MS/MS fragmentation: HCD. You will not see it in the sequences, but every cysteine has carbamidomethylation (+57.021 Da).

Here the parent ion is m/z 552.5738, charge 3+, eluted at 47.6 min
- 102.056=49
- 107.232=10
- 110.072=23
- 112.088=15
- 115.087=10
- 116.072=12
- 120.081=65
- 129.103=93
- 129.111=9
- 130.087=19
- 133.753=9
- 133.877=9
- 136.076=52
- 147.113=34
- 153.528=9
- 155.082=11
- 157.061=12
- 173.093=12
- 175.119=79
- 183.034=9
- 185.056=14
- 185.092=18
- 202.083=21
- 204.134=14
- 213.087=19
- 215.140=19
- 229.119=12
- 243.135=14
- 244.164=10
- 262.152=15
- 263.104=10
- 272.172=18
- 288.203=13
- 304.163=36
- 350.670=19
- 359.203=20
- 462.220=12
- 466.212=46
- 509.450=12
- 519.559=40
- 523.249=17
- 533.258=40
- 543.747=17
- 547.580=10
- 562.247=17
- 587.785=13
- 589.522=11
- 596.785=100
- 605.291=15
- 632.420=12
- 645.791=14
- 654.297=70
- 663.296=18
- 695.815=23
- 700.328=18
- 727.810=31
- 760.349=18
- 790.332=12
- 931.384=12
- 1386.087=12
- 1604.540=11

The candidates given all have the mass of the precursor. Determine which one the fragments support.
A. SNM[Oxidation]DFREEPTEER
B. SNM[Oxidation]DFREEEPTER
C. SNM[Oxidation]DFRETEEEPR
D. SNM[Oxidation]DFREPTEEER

SNM[Oxidation]DFREPTEEER, choice D.

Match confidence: firm
Assigned peaks: 102.056 imm E; 112.088 imm R-NH3; 120.081 imm F; 175.119 y1; 185.056 b2-NH3; 202.083 b2; 304.163 y2; 523.249 y8^2; 562.247 y4; 587.785 y9-H2O^2; 596.785 y9^2; 645.791 y10-NH3^2; 654.297 y10^2; 663.296 y5; 695.815 y11-CH4SO^2; 727.810 y11^2; 760.349 y6